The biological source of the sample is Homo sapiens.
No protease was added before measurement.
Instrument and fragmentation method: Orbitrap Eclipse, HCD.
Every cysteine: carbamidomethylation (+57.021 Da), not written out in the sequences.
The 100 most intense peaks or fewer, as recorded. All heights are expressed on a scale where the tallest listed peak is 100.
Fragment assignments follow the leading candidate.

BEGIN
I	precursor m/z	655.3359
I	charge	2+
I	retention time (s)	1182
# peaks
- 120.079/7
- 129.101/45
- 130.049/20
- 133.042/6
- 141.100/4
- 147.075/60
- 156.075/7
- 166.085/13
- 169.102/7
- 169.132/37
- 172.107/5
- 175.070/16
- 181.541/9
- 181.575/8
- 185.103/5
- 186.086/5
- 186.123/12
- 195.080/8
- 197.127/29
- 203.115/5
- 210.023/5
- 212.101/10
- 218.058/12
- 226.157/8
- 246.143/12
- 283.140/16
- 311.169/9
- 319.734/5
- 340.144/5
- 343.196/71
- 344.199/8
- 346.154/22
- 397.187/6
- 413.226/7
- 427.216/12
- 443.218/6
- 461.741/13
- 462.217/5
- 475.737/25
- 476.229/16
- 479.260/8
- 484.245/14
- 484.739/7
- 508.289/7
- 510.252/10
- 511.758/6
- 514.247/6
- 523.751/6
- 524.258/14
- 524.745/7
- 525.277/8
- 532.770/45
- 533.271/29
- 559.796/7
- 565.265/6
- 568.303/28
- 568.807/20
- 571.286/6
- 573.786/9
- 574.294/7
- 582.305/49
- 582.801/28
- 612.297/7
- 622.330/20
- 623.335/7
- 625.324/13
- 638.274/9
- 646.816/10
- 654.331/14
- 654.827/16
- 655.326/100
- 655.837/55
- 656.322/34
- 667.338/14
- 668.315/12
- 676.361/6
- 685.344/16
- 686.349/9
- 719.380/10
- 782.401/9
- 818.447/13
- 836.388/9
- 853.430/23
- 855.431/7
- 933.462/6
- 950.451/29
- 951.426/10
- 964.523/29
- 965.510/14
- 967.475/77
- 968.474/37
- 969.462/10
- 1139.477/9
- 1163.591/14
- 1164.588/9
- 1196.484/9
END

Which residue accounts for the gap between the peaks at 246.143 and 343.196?
For a gap of 97.053, the match is proline (P), with residue mass 97.053.

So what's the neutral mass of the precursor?
1308.657 Da; that is (m/z − 1.00728) times 2.

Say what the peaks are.
y1 +Q: 147.075
y2 +V: 246.143
y3 +P: 343.196
y6 +PAN: 625.324
y9 +PKN: 964.523
b2 +CG: 218.058
b3 +K: 346.154
b6 +PKN: 685.344
b7 +P: 782.401
b8 +A: 853.430
b8^2: 427.216
b9 +N: 967.475
b9^2: 484.245
b10^2 +P: 532.770
b11 +V: 1163.591
b11^2: 582.305
y1-NH3: 130.049
b6-H2O: 667.338
b6-NH3: 668.315
b9-NH3: 950.451
b9-NH3^2: 475.737
b10-NH3^2: 524.258
b11-NH3^2: 573.786
a1: 133.042
p-NH3^2: 646.816
internal PV-CO: 169.132
internal AN: 186.086
internal GK: 186.123
internal PV: 197.127
internal NP: 212.101
internal NPA: 283.140
internal NPV: 311.169
internal PANPV: 479.260
internal PKNPA: 508.289
internal PKNPAN: 622.330
y3 isotope: 344.199
b10^2 isotope: 533.271
b11^2 isotope: 582.801
internal PKNPAN isotope: 623.335
b6 isotope: 686.349
b9 isotope: 968.474
b11 isotope: 1164.588

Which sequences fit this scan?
{"CGKPKNPANPVQ": "99%"}

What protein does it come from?
Haptoglobin (HP, P00738), residues 149 to 160; the same sequence is also encoded elsewhere (other genes: 1).

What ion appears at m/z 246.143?
Peak at m/z 246.143, assigned y2: the last 2 residues (VQ), charge 1+.

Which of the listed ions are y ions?
y1, y2, y3, y6 and y9.

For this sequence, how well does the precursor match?
Referenced to the computed m/z of 655.3377, the error is -2.8 ppm.